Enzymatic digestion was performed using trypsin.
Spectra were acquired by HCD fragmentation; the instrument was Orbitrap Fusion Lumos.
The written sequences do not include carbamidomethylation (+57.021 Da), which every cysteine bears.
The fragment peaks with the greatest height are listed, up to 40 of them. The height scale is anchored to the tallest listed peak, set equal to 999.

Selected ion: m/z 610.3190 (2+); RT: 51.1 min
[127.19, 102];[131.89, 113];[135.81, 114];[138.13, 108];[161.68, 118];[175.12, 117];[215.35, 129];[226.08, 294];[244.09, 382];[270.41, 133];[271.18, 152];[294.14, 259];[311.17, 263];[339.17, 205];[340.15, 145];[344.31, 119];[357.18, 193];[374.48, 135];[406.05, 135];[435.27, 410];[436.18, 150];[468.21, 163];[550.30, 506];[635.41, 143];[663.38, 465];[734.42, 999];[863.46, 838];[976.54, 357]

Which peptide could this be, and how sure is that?
ENLEAIDFIR
Estimated confidence: secure, 99%

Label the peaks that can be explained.
734.42: y6; 863.46: y7; 550.30: y4; 663.38: y5; 435.27: y3; 244.09: b2; 976.54: y8; 226.08: b2-18; 339.17: b3-18; 357.18: b3; 468.21: b4-18; 271.18: y2-17; 340.15: b3-17; 175.12: y1

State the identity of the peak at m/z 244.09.
The ion at m/z 244.09 is b2, corresponding to the first 2 residues (EN), charge 1+.

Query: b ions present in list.
b2 and b3.